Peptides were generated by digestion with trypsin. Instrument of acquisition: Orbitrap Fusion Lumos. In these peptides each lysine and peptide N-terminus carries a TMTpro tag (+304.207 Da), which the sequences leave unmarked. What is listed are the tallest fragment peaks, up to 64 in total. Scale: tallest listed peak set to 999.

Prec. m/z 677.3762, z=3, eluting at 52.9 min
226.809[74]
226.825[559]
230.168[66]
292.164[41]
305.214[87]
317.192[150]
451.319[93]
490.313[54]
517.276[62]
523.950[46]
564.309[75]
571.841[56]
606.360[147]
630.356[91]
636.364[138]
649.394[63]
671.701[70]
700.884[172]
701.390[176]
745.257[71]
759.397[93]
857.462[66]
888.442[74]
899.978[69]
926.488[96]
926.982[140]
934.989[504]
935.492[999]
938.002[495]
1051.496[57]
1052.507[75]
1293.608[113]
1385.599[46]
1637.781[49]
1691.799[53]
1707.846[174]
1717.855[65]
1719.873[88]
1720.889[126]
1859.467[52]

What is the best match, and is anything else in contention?
KNQYEEIAQ[Deamidated]AAR
Confidence in the match: very high

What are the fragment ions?
m/z 305.214: cleaved tag
m/z 317.192: y3
m/z 490.313: b3(2+)
m/z 517.276: y5
m/z 571.841: b4(2+)
m/z 630.356: y6
m/z 636.364: b5(2+)
m/z 671.701: precursor-NH3(3+)
m/z 700.884: b6(2+)
m/z 701.390: b6(2+)+i
m/z 759.397: y7
m/z 857.462: b9(2+)
m/z 888.442: y8
m/z 1051.496: y9
m/z 1052.507: y9+i
m/z 1293.608: y11